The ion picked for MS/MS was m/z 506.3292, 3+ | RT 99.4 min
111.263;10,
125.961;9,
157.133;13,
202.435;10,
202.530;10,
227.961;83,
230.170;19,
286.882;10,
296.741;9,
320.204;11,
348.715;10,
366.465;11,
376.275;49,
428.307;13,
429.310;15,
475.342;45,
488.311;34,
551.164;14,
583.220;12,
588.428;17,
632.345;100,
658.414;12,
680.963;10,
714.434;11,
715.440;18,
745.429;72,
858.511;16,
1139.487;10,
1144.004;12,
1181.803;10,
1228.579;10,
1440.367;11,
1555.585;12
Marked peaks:
| m/z | ion |
|---|---|
| 632.345 | b4+ |
| 745.429 | b5+ |
| 376.275 | y1+ |
| 475.342 | y2+ |
| 230.170 | intact tag |
| 588.428 | y3+ |
| 858.511 | b6+ |
Best hit: (+229.16)-SLSDLLALVK(+229.16)
Reliability: 99%
Competing matches: none close
Modifications: a TMT 6/10/11-plex tag on the N-terminus and a TMT 6/10/11-plex tag on K10
Formula: C64[13C]8H127N13[15N]2O19
Precursor error: +1.1 ppm
Protein's organism: Drosophila melanogaster

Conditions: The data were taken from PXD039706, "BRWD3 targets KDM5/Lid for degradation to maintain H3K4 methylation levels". The sample is from Drosophila melanogaster. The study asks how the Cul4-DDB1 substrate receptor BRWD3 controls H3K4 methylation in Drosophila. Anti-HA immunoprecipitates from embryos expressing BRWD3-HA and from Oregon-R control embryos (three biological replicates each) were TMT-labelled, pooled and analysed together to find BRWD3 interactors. The proteins were cleaved with trypsin. Peptides were fragmented with HCD and the spectra were recorded on Orbitrap Fusion.